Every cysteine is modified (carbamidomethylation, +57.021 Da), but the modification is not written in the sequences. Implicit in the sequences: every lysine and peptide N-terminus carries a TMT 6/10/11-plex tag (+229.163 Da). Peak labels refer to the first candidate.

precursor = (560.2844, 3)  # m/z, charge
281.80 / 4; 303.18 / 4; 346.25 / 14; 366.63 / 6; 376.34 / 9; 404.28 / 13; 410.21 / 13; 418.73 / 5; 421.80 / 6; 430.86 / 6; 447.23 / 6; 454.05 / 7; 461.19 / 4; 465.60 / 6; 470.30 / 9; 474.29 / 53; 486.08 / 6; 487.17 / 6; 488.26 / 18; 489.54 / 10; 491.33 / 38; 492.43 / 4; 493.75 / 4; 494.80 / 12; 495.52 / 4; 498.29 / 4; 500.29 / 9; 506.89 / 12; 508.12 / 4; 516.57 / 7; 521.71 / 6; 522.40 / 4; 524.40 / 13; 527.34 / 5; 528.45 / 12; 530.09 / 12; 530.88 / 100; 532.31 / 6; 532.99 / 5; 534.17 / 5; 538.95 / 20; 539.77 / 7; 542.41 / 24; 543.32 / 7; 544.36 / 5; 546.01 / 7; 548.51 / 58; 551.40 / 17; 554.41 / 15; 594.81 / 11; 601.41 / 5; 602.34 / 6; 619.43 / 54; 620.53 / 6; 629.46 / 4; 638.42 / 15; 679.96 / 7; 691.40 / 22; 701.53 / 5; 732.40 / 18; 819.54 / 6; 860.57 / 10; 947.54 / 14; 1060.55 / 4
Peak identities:
ion	m/z
y2+	303.18
b4++	346.25
y3+	404.28
y7++	430.86
y4+ or b2+	491.33
y8++	494.80
b7++	530.88
precursor-H2O+++	554.41
y10++ or b8++	594.81
y5-H2O+	601.41
y5-NH3+	602.34
y5+	619.43
y5+ M+1	620.53
b9++	638.42
b4+	691.40
y6+	732.40
b5+	819.54
y7+	860.57
b6+	947.54
b7+	1060.55
Rank 1: M[Oxidation]NAEQQLQSTQR, 99%
Modified residues: oxidation on M1; Molecular formula: C64[13C]4H116N21[15N]O25S; Mass error: +0.4 ppm; Explained intensity: 46%; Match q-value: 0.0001; Precursor neutral mass: 1677.831 Da; Residues whose order the peaks leave open: M1-E4, Q8-S9, Q11-R12

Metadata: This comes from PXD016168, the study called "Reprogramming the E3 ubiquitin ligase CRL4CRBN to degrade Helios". The sample was taken from Homo sapiens. Sample conditions: run type: fraction series; strain: Jurkat; material: cells; health: T-cell acute lymphoblastic leukemia cell line; time: 4 hours; tmt channels: vehicle (DMSO) x3, ALV1 1 µM, ALV2 1 µM; fraction: 19. The protein sample was treated with trypsin for digestion. Fragmentation was carried out by CID, with Orbitrap Fusion Lumos as the instrument. Fragment masses are of low resolution, good to about 0.5 m/z.